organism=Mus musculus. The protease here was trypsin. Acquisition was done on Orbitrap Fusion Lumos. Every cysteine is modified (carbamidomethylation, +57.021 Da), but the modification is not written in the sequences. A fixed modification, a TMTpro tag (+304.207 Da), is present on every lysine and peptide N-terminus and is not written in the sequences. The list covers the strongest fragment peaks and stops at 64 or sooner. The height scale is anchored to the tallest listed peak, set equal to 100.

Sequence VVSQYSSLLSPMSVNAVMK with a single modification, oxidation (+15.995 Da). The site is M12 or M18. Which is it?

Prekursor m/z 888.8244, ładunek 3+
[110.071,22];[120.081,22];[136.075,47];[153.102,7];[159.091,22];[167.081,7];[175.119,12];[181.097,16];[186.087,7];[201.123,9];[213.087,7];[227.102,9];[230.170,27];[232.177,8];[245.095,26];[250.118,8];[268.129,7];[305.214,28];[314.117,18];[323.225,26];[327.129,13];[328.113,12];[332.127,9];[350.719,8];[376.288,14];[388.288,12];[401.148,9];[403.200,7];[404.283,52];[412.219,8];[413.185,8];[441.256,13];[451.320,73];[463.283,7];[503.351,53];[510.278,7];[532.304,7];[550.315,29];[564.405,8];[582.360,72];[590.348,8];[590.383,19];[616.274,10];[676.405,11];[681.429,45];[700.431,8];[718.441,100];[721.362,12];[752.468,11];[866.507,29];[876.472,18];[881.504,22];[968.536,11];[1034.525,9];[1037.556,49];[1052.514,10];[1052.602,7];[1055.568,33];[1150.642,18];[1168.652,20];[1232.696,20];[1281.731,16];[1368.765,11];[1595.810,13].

The observation of y2 at 582.360, y3 at 681.429 and y5 at 866.507 is consistent with M12 and inconsistent with M18. M12 is the site: VVSQYSSLLSPM[Oxidation]SVNAVMK.

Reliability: 0.99
Peak identities:
imm. Y: 136.075
int NA: 186.087
int SL: 201.123
int PM[Oxidation]: 245.095
tag ion: 305.214
int SPM[Oxidation]-H2O: 314.117
int SPM[Oxidation]: 332.127
a1: 376.288
b1: 404.283
y1: 451.320
b2: 503.351
y2: 582.360
b3: 590.383
int PM[Oxidation]SVNA: 616.274
y3: 681.429
b4-H2O: 700.431
b4: 718.441
y4: 752.468
y5: 866.507
b5: 881.504
b6: 968.536
b7-H2O: 1037.556
y7: 1052.602
b7: 1055.568
b8-H2O: 1150.642
b8: 1168.652
y9-CH4SO: 1232.696
b9: 1281.731
b10: 1368.765